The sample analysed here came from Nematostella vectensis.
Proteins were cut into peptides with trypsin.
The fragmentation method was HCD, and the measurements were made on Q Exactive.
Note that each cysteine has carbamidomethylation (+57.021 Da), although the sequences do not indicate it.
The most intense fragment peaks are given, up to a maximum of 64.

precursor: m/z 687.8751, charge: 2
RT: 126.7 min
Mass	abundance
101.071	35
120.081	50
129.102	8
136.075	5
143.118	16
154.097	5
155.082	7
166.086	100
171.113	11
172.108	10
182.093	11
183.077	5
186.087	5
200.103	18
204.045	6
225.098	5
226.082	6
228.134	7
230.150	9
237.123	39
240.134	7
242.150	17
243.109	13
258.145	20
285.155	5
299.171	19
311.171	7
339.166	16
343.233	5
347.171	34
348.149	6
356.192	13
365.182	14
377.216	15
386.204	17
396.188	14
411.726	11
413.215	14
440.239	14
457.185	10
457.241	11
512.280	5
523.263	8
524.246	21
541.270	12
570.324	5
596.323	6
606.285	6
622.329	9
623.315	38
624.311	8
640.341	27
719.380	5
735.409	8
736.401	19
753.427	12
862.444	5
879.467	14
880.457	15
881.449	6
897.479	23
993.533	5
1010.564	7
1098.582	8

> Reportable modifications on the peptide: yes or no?
No modification to report.

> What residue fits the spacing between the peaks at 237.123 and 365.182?
Difference 128.059, in line with glutamine (Q) (residue mass 128.059).

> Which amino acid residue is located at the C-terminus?
Phenylalanine [F].

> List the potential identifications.
QNLGQVISGIQAF
Certainty: firm

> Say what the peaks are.
y1 at 166.09, Imm-F at 120.08, y2 at 237.12, b6-17 at 623.32, a1 at 101.07, y3-18 at 347.17, b6 at 640.34, b9 at 897.48, b5-17 at 524.25, internal ISG at 258.15, internal LGQ at 299.17, b7-17 at 736.40, internal QA at 200.10, internal IQ at 242.15, internal SGIQ at 386.20, internal LG-28 at 143.12, b3-17 at 339.17, b9-17 at 880.46, b9-18 at 879.47, b4 at 413.22, y3 at 365.18, b4-17 at 396.19, b2 at 243.11, b3 at 356.19, b5 at 541.27, b7 at 753.43, internal LG at 171.11, internal QA-28 at 172.11, b5-18 at 523.26, y7 at 735.41, b10 at 1010.56, internal ISG-18 at 240.13, internal NL at 228.13, b2-17 at 226.08, b2-18 at 225.10, internal NLG at 285.16, b10-17 at 993.53, internal GQ at 186.09